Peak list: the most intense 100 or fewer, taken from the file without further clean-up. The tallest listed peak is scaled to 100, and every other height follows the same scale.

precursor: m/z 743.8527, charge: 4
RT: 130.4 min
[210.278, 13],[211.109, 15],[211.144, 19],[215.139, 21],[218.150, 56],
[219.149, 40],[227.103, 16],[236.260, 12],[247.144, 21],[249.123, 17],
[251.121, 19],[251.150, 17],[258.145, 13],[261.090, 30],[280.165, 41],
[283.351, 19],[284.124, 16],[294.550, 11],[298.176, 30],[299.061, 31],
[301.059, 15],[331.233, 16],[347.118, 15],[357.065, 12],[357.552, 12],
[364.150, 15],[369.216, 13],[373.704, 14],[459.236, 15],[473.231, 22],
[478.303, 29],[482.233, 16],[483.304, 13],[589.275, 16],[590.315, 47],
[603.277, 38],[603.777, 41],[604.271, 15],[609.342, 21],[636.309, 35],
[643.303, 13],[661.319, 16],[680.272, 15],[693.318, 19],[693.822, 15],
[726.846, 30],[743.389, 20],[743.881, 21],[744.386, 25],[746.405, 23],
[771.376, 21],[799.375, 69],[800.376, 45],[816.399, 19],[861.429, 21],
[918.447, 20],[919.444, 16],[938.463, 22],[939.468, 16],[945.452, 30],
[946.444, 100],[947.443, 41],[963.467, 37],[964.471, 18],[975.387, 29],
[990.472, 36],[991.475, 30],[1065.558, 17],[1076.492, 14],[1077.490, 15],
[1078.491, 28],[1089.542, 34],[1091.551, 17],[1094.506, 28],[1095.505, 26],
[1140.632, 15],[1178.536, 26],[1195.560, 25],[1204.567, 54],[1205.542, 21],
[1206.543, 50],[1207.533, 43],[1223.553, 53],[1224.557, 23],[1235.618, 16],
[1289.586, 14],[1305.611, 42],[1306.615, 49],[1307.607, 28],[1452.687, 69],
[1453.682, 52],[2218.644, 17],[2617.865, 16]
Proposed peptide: QVDRPGYFMEPTVFTDVEDHMFIAK (99%)
Molecular formula: C135H198N32O40S2
Theoretical neutral mass: 2971.3885 Da
Precursor error: -2.3 ppm
Source protein: formyltetrahydrofolate dehydrogenase (aldh1l2, A0A8P4KPP6)
Position in protein: 814-838
Taxon: Dicentrarchus labrax
Neutral mass: 2971.382 Da
Marked peaks:
| m/z | ion |
|---|---|
| 211.109 | b2-NH3+ |
| 218.150 | y2+ |
| 219.149 | internal VF-CO |
| 227.103 | internal EP |
| 247.144 | internal VF |
| 249.123 | internal FT |
| 261.090 | internal ME |
| 280.165 | internal PTV-H2O |
| 298.176 | internal PTV |
| 331.233 | y3+ |
| 364.150 | internal FTD |
| 373.704 | y6++ |
| 473.231 | b8-H2O++ |
| 478.303 | y4+ |
| 482.233 | b8++ |
| 603.277 | b10-H2O++ |
| 603.777 | b10-H2O++ 13C |
| 609.342 | y5+ |
| 636.309 | b6-NH3+ |
| 661.319 | internal PTVFTD |
| 726.846 | y12++ |
| 746.405 | y6+ |
| 799.375 | b7-NH3+ |
| 800.376 | b7-NH3+ 13C |
| 816.399 | b7+ |
| 861.429 | y7+ |
| 945.452 | b8-H2O+ |
| 946.444 | b8-NH3+ |
| 947.443 | b8-NH3+ 13C |
| 963.467 | b8+ |
| 964.471 | b8+ 13C |
| 990.472 | y8+ |
| 991.475 | precursor+++ |
| 1076.492 | b9-H2O+ |
| 1077.490 | b9-NH3+ |
| 1089.542 | y9+ |
| 1094.506 | b9+ |
| 1095.505 | b9+ 13C |
| 1195.560 | a10+ |
| 1204.567 | y10+ |
| 1205.542 | b10-H2O+ |
| 1223.553 | b10+ |
| 1224.557 | b10+ 13C |
| 1305.611 | y11+ |
| 1306.615 | y22-H2O++ |
| 1452.687 | y12+ |
| 1453.682 | y12+ 13C |

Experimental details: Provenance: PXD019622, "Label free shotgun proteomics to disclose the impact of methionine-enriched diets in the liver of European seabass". The sample comes from Dicentrarchus labrax. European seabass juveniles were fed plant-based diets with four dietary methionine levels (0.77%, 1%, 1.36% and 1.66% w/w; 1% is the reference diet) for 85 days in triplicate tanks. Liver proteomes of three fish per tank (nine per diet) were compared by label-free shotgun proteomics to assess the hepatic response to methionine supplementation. Sample conditions: material: liver; time: 85 days of feeding. Digestion: trypsin. Data were collected on Q Exactive.